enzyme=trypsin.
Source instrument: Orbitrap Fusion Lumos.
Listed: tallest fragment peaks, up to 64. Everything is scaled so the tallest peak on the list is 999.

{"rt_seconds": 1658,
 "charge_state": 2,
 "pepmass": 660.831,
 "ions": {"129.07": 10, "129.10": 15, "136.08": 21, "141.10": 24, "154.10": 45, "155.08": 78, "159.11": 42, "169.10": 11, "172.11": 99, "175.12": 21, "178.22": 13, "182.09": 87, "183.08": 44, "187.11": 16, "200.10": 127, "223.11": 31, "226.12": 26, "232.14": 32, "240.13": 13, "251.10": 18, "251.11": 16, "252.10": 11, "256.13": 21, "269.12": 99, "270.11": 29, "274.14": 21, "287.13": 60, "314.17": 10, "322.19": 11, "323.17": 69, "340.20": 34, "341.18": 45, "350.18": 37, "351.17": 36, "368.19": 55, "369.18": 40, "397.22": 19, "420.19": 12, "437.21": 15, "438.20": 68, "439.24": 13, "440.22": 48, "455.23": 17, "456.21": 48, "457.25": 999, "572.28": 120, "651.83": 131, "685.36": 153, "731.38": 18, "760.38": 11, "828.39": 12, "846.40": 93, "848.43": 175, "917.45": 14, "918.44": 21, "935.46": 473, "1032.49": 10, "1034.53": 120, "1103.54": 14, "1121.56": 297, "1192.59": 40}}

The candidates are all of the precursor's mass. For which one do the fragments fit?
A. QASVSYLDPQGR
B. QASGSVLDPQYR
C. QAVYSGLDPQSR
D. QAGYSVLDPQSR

Answer: A (QASVSYLDPQGR). Ion types: b and y; matched: 12 for A, 6 for B, 4 for C and 5 for D.

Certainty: 0.99
Annotation:
m/z 136.08: immonium Y
m/z 159.11: SV-CO internal
m/z 169.10: SV-H2O internal
m/z 172.11: a2
m/z 175.12: y1
m/z 182.09: b2-H2O
m/z 183.08: b2-NH3
m/z 187.11: SV internal
m/z 200.10: b2
m/z 223.11: SY-CO internal
m/z 226.12: PQ internal
m/z 232.14: y2
m/z 251.10: SY internal
m/z 256.13: SVS-H2O internal
m/z 269.12: b3-H2O
m/z 270.11: b3-NH3
m/z 274.14: SVS internal
m/z 287.13: b3
m/z 368.19: b4-H2O
m/z 369.18: b4-NH3
m/z 439.24: y4-H2O
m/z 440.22: y4-NH3
m/z 455.23: b5-H2O
m/z 456.21: b5-NH3
m/z 457.25: y4
m/z 572.28: y5
m/z 651.83: precursor-H2O^2
m/z 685.36: y6
m/z 731.38: b7-H2O
m/z 846.40: b8-H2O
m/z 848.43: y7
m/z 917.45: y8-H2O
m/z 918.44: y8-NH3
m/z 935.46: y8
m/z 1034.53: y9
m/z 1103.54: y10-H2O
m/z 1121.56: y10
m/z 1192.59: y11